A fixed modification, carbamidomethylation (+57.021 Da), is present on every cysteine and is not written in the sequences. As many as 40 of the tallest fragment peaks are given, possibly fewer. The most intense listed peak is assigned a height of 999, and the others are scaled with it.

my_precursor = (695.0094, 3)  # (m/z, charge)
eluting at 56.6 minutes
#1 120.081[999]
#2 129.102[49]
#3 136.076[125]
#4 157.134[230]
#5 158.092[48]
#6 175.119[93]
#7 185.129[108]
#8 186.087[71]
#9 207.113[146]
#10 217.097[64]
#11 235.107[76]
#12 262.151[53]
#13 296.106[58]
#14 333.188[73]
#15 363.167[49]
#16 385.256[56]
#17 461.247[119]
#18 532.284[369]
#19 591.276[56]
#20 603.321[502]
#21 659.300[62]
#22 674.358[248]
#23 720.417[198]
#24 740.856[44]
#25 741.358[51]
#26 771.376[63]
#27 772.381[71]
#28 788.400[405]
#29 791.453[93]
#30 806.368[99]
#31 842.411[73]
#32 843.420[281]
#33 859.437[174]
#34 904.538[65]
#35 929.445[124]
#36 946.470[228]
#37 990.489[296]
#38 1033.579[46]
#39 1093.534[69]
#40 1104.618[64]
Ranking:
1) ALSGAKDEAFFSANAAAQASR: 99%
Mods: none
Molecular formula: C89H139N27O31
Calculated monoisotopic mass: 2082.0130 Da
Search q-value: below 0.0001
Neutral mass: 2082.006 Da
Stretches of unproven order: A1-L2, S3-A5, K6-E8
What each peak is: 120.081 [F immonium] | 157.134 [a2] | 158.092 [y1-17] | 175.119 [y1] | 185.129 [b2] | 186.087 [AN internal] | 207.113 [FS-28 internal] | 217.097 [FS-18 internal] | 235.107 [FS internal] | 262.151 [y2] | 333.188 [y3] | 461.247 [y4] | 532.284 [y5] | 603.321 [y6] | 674.358 [y7] | 740.856 [b15(2+)] | 741.358 [b15(2+) iso1] | 771.376 [y8-17] | 772.381 [b8] | 788.400 [y8] | 842.411 [y16(2+)] | 843.420 [b9] | 859.437 [y9] | 929.445 [y10-17] | 946.470 [y10] | 990.489 [b10] | 1093.534 [y11]

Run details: Sample: Solanum lycopersicum. Conditions of this sample: strain: Micro-Tom; material: stamens from 10 mm floral buds. Digestion enzyme: trypsin. Acquired on Q Exactive.